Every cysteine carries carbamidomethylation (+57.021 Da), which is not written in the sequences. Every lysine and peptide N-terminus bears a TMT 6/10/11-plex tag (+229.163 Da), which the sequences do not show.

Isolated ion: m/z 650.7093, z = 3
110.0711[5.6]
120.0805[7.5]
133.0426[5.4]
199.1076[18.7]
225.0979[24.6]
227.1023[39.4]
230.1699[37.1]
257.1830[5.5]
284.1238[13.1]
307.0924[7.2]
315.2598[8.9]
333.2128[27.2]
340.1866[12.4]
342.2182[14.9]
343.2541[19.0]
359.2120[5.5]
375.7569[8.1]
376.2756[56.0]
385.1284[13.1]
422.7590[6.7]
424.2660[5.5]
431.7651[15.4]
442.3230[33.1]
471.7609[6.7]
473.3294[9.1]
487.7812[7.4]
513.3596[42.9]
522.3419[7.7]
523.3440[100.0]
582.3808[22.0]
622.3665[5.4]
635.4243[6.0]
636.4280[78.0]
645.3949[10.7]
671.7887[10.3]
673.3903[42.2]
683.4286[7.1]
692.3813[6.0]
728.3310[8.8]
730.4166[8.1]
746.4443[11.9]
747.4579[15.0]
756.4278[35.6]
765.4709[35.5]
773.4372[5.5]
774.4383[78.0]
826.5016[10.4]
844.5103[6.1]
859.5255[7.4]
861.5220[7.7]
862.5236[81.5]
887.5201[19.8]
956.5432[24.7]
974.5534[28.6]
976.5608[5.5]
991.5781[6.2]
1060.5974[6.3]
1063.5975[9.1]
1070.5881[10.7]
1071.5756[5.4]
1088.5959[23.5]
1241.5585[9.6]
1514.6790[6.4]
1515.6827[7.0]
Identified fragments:
376.2756	y1
523.3440	y2
636.4280	y3
765.4709	y4
862.5236	y5
431.7651	y5++
976.5608	y6
1063.5975	y7
343.2541	b1
442.3230	b2
513.3596	b3
673.3903	b4
774.4383	b5
887.5201	b6
974.5534	b7
1088.5959	b8
747.4579	y4-H2O
844.5103	y5-H2O
422.7590	y5-H2O++
756.4278	b5-H2O
956.5432	b7-H2O
1070.5881	b8-H2O
1071.5756	b8-NH3
315.2598	a1
645.3949	a4
746.4443	a5
859.5255	a6
1060.5974	a8
199.1076	internal PE-CO
227.1023	internal PE
340.1866	internal PEL
120.0805	F immonium
133.0426	C(cam) immonium
230.1699	cleaved tag
Top hit: IVACTLSNPELFK
Confidence: near certain
Not ruled out: -
Chemical formula: C83[13C]8H150N18[15N]2O24S; Calculated mass: 1949.1062 Da; Share of listed intensity explained: 77%; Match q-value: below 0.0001; From protein: Aspartate aminotransferase (GOT1, A0ABI7YEG4); Residues: 306-318; Measured neutral mass: 1949.106 Da; Stretches of unproven order: none

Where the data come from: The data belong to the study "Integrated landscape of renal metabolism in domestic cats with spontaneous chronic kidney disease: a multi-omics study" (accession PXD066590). The material is from Felis catus. Conditions of this sample: material: kidney medulla. The protease used was trypsin. Source instrument: Orbitrap Fusion Lumos.